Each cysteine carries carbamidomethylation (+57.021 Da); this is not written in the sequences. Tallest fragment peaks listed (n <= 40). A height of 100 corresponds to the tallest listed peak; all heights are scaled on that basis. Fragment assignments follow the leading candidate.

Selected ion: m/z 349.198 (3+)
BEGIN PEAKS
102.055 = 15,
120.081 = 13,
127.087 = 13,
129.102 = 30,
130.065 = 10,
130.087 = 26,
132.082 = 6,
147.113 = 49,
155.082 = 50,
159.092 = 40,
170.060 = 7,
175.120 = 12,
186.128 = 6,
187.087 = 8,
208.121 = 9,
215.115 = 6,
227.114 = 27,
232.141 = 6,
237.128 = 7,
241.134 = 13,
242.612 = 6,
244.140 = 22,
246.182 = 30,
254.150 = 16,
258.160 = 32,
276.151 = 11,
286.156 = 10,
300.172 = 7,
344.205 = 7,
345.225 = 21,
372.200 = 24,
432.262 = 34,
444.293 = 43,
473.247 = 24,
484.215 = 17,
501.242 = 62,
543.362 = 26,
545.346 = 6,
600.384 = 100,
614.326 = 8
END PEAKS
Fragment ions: y1 +K at 147.11, y2 +V at 246.18, y3 +W at 432.26, y4 +L at 545.35, b2 +SR at 244.14, b3 +Q at 372.20, b4 +E at 501.24, b5 +L at 614.33, y1-H2O at 129.10, y1-NH3 at 130.09, y3-NH3²⁺ at 208.12, b2-NH3 at 227.11, b4-NH3 at 484.22, b4-NH3²⁺ at 242.61, a3 at 344.21, a4 at 473.25, internal WV-CO at 258.16, internal WV at 286.16, internal LW at 300.17, E immonium at 102.06, W immonium at 159.09
Leading candidate: SRQELWVK, probability 99%
Modifications: none; Molecular formula: C47H76N14O13; Monoisotopic mass: 1044.5716 Da; Share of listed intensity explained: 56%; Protein match: Histidine biosynthesis bifunctional protein HisIE (hisI, Q18C73); Protein positions: 66-73; Taxon: Clostridioides difficile; Measured neutral mass: 1044.572 Da; Stretches of unproven order: S1-R2

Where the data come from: Derived from Clostridioides difficile 630. Recorded for this sample: strain: 630; material: spores; extract: total spore proteins, urea 8 M. Proteins were digested with trypsin. Acquisition: HCD on Q Exactive HF.